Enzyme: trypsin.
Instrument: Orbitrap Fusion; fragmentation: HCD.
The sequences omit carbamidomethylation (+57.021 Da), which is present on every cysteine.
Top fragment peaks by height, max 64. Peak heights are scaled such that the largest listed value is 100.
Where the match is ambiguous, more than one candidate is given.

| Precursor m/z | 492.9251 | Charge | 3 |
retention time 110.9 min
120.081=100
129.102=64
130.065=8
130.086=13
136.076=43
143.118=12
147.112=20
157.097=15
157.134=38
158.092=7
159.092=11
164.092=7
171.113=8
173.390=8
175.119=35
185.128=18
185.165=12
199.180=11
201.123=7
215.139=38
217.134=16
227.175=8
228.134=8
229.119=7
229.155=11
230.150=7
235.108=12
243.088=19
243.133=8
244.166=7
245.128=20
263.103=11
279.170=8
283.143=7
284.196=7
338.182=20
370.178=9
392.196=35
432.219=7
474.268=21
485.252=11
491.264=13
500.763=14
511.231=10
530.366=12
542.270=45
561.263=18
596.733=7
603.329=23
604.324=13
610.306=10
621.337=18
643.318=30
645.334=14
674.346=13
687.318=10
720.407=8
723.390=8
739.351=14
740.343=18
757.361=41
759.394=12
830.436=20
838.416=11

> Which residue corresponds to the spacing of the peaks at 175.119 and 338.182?
Taking the difference yields 163.063, in agreement with tyrosine (Y), residue mass 163.063.

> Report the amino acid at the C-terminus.
The residue is arginine (R).

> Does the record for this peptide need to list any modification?
No reportable modification.

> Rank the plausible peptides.
KTPFFVNTGFYR, probability 0.99

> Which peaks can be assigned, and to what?
m/z 120.081: Imm-F
m/z 136.076: Imm-Y
m/z 158.092: y1-NH3
m/z 175.119: y1
m/z 217.134: internal PF-CO
m/z 230.150: b2
m/z 245.128: internal PF
m/z 338.182: y2
m/z 370.178: y6-H2O²⁺
m/z 392.196: internal PFF
m/z 474.268: b4
m/z 485.252: y3
m/z 491.264: internal PFFV
m/z 542.270: y4
m/z 603.329: b5-H2O
m/z 621.337: b5
m/z 643.318: y5
m/z 720.407: b6
m/z 739.351: y6-H2O
m/z 740.343: y6-NH3
m/z 757.361: y6
m/z 838.416: y7-H2O